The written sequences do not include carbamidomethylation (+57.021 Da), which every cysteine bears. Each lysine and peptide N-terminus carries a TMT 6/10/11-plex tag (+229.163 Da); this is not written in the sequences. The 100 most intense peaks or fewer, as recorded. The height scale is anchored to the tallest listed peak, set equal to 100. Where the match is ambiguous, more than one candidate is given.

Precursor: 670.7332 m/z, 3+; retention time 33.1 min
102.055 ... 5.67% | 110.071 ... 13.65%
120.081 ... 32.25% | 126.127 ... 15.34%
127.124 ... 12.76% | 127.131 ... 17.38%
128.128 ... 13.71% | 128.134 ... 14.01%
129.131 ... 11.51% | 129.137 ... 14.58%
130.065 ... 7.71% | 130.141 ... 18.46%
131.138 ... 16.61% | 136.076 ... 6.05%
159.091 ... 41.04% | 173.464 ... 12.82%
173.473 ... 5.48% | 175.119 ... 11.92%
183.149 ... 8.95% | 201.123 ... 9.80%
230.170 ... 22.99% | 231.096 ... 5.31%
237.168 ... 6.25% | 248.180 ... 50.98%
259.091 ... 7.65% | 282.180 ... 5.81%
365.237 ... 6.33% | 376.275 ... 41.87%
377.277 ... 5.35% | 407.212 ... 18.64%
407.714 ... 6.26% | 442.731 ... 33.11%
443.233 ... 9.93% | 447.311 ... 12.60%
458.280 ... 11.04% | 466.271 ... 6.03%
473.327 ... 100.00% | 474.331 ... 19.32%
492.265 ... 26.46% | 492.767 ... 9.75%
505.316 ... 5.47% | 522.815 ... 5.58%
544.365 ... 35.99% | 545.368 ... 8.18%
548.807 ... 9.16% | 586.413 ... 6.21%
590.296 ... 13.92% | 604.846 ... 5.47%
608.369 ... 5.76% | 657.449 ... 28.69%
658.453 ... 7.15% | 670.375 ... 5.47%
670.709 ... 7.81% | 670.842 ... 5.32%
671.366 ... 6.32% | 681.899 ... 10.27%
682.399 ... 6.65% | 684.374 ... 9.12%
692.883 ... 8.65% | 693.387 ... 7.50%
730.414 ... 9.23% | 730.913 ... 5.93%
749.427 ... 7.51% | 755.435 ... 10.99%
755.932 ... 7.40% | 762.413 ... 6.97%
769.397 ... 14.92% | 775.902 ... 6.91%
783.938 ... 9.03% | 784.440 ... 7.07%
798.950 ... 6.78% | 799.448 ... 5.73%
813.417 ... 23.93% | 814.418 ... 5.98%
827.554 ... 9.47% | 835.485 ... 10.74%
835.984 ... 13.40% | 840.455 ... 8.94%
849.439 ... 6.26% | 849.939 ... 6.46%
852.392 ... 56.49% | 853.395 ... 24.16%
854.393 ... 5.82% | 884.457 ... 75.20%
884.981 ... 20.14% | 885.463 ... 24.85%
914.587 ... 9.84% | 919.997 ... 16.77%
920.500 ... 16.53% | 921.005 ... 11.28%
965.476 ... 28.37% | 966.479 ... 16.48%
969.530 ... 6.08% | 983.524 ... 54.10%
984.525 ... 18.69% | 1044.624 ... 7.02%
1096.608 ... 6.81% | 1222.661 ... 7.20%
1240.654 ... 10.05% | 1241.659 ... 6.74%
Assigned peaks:
376.275: y1
473.327: y2
237.168: y2++
544.365: y3
657.449: y4
827.554: y6
914.587: y7
458.280: b2
684.374: b4
813.417: b5
884.457: b6
983.524: b7
1096.608: b8
1240.654: b10
282.180: int(LAP)
102.055: Imm-E
230.170: whole tag
126.127: reporter ion
127.124: reporter ion
127.131: reporter ion
128.128: reporter ion
128.134: reporter ion
129.131: reporter ion
129.137: reporter ion
130.141: reporter ion
131.138: reporter ion
377.277: y1 isotope
474.331: y2 isotope
545.368: y3 isotope
658.453: y4 isotope
814.418: b5 isotope
885.463: b6 isotope
984.525: b7 isotope
1241.659: b10 isotope
ID: DIPEEAVISGILAPK
Conf.: near certain
Modifications: only the fixed ones; Molecular formula: C86[13C]8H158N18[15N]2O27; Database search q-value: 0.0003; Source protein: RAD52 homolog (CTHT_0062790, G0SE80); Location: 391-405; Organism: Chaetomium thermophilum; Observed mass: 2009.178 Da

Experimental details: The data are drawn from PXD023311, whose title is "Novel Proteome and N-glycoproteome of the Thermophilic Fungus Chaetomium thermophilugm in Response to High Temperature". Sample origin: Thermochaetoides thermophila. Sample details: strain: CGMCC 3.17990; material: mycelium; medium: CCM medium; time: 3 days growth; temperature: 30, 50 and 55 °C mixed in one TMT set; fraction: 18. Proteolysis was carried out with trypsin. Spectra were acquired by HCD fragmentation; the instrument was Q Exactive Plus.